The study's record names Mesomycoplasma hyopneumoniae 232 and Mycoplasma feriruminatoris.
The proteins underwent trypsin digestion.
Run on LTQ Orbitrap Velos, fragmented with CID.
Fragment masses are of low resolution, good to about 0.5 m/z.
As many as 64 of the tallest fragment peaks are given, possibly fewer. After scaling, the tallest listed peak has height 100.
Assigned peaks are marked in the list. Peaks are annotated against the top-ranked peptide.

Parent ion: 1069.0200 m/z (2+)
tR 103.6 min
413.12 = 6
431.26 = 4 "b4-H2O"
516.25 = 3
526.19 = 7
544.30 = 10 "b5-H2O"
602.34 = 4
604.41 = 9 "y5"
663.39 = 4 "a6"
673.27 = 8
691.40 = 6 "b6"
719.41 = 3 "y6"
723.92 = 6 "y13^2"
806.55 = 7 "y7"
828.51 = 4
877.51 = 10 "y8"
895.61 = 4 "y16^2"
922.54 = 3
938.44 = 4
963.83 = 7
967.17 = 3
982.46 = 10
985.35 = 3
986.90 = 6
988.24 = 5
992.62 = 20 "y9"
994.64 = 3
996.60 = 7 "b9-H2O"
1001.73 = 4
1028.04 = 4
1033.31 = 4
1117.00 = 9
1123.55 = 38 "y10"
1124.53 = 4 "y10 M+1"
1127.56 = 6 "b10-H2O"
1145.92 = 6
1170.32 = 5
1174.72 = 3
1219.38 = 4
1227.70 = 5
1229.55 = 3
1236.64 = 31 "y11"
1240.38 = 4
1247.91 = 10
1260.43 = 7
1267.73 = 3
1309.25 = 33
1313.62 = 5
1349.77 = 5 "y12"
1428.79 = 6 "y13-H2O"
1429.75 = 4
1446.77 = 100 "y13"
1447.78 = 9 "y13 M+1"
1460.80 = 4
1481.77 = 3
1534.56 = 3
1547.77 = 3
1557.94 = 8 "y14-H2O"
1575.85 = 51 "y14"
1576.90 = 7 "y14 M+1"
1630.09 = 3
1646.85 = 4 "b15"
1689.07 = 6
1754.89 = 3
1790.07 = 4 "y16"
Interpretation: EFATIEPIIMDASDINAMR
Certainty: firm, 99%
Molecular formula: C92H149N23O31S2; Explained intensity: 63%; Backbone bonds with an ion: 12 of 18; Precursor neutral mass: 2136.025 Da; Order taken from the database: E1-A3, T4-I5, N16-R19